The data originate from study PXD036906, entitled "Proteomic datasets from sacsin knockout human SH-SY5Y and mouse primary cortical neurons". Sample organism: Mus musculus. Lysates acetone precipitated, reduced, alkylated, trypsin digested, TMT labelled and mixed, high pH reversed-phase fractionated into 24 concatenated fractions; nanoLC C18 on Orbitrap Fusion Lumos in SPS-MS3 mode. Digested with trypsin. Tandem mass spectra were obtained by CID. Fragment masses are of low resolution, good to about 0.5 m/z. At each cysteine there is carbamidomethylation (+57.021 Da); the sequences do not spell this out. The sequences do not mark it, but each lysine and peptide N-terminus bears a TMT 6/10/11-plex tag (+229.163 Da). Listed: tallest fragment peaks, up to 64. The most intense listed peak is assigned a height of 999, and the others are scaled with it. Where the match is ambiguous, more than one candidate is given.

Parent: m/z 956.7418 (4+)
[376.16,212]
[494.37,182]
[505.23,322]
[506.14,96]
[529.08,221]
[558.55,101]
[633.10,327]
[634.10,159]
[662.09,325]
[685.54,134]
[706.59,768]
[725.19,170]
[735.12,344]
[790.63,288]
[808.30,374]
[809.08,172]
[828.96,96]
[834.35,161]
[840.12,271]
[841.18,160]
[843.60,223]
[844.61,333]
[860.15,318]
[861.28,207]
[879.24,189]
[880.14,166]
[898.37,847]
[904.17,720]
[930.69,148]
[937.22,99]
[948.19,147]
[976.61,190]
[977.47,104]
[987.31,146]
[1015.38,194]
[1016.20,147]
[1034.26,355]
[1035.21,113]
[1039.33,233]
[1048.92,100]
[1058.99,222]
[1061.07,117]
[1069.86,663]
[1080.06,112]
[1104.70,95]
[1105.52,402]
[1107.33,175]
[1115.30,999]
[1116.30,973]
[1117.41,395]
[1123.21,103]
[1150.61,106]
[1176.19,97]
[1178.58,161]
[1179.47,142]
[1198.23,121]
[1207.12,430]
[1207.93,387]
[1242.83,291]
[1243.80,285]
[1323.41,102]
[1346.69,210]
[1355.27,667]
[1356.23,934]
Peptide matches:
1. GLEPVDFQPQAGFAADGVESGTVFSDINLQEK, confident, 99%
Modifications: only the fixed ones | Chemical formula: C165[13C]8H265N39[15N]2O56 | Monoisotopic mass: 3822.9358 Da | Error: +0.6 ppm | Matched intensity: 42% | Measured neutral mass: 3822.938 Da | Residues the ladder does not order: G1-E3, P4-V5, P9-A11, G17-V18, E19-S20, G21-I27, N28-L29
Explained peaks: y1 (376.16), y2 (505.23), y2 iso1 (506.14), b3 (529.08), y3 (633.10), y3 iso1 (634.10), b5 (725.19), b6 (840.12), b6 iso1 (841.18), y5 (860.15), y5 iso1 (861.28), y14++ (898.37), b16++ (937.22), y16++ (976.61), b7 (987.31), y17++ (1034.26), y18++ (1069.86), y19++ (1105.52), b8 (1115.30), b20++ (1123.21), y20++ (1178.58), y21++ (1207.12), b10-NH3 (1323.41), y24++ (1355.27)